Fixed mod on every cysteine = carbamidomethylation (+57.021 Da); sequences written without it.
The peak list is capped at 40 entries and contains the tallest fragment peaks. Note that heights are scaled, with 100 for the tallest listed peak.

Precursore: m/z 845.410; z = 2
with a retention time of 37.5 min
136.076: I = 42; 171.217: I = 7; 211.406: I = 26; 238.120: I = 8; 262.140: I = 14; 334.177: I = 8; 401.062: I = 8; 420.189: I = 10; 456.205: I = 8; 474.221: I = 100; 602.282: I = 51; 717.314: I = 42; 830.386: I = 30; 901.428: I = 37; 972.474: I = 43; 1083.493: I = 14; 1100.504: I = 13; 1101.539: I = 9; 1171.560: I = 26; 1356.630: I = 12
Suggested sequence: VAYGQAQAAIDGAPDDK
Match confidence: 99%
Mods: none; Formula: C72H112N20O27; Calculated mass: 1688.8006 Da; Share of listed intensity explained: 88%; Cleavages seen: 10 of 16; Protein: Ribonuclease R (rnr, Q578A4); Position in protein: 410-426; Species: Brucella abortus; Precursor neutral mass: 1688.805 Da; Residues whose order the peaks leave open: V1-Y3, G4-Q5, G12-A13, P14-D15, D16-K17
Annotated peaks: 136.076 (immonium Y) | 262.140 (y2) | 334.177 (b3) | 420.189 (internal-AYGQ) | 456.205 (y4-H2O) | 474.221 (y4) | 602.282 (y6) | 717.314 (y7) | 830.386 (y8) | 901.428 (y9) | 972.474 (y10) | 1083.493 (y11-NH3) | 1100.504 (y11) | 1171.560 (y12) | 1356.630 (y14)

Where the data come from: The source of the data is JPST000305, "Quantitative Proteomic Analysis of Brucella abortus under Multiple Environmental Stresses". Sampled organism(s): Brucella abortus. Recorded for this sample: strain: 104-M; material: cells. Peptides were generated by digestion with trypsin. Instrument for these spectra: Q Exactive.